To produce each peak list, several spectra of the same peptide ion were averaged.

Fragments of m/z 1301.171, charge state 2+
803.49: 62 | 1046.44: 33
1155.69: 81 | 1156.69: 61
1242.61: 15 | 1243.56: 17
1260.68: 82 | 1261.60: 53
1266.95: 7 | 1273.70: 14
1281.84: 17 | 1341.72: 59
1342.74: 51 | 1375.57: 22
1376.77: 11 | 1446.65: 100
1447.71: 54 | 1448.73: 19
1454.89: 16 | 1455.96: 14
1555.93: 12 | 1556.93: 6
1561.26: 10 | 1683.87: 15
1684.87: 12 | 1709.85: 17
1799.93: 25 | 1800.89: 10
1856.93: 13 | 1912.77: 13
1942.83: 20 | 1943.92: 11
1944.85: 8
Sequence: (+304.21)-LLGASFFDADLTGADLSEADLR
Certainty: probable
Elemental formula: C108[13C]7H181N28[15N]O39 | Backbone bonds with an ion: 8 of 21 | Source protein: Thylakoid lumenal 15 kDa protein 1, chloroplastic (At2g44920, O22160) | Protein positions: 128-149 | Taxon: Arabidopsis thaliana | Order not fixed by the main ion series: L1-A4, S5-D8, G13-A14, L16-R22
Fragment matches: y7 at 803.49 | y10 at 1046.44 | b8 at 1155.69 | b8 13C at 1156.69 | y12-H2O at 1242.61 | y12-NH3 at 1243.56 | y12 at 1260.68 | y12 13C at 1261.60 | b10 at 1341.72 | b10 13C at 1342.74 | y13 at 1375.57 | y14 at 1446.65 | y14 13C at 1447.71 | b11 at 1454.89 | b11 13C at 1455.96 | b12 at 1555.93 | b12 13C at 1556.93 | b14 at 1683.87 | b14 13C at 1684.87 | y18 at 1942.83 | y18 13C at 1943.92

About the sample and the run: Organism(s): Arabidopsis thaliana. MS/MS fragmentation: CID. Expect fragment mass errors of up to 0.5 m/z.